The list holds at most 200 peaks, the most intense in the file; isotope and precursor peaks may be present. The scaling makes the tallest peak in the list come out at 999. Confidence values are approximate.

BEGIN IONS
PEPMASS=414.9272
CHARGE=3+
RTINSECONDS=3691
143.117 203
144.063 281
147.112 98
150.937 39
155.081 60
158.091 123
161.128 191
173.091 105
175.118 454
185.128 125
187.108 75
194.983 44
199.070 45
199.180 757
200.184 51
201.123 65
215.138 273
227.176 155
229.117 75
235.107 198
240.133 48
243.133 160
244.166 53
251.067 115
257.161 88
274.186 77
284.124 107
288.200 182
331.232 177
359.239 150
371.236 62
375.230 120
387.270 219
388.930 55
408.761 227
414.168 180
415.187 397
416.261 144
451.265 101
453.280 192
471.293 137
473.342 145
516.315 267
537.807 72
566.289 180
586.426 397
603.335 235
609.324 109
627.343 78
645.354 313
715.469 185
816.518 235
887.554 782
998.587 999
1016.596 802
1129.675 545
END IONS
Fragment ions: {"147.112": "y1", "155.081": "int AT-H2O", "173.091": "int AT", "199.180": "a2", "200.184": "a2 isotope", "215.138": "int LE-CO", "227.176": "b2", "243.133": "int LE", "408.761": "y7^2+", "473.342": "y4", "586.426": "y5", "715.469": "y6", "816.518": "y7", "887.554": "y8", "998.587": "y9-H2O", "1016.596": "y9", "1129.675": "y10"}
Shortlist: {"LLEATELK(me2)GIK": 0.85}
PTMs: dimethylation on K8 | Calculated mass: 1241.7595 Da | Mass error: +0.2 ppm | Matched intensity: 51% | Bond coverage: 8 of 10 | Taxon: Homo sapiens

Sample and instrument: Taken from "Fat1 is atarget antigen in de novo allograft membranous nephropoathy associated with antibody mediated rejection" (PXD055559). Derived from Homo sapiens. Conditions of this sample: material: kidney allograft glomeruli (laser-microdissected, FFPE). Proteins were digested with trypsin. Tandem mass spectra were obtained on Q Exactive.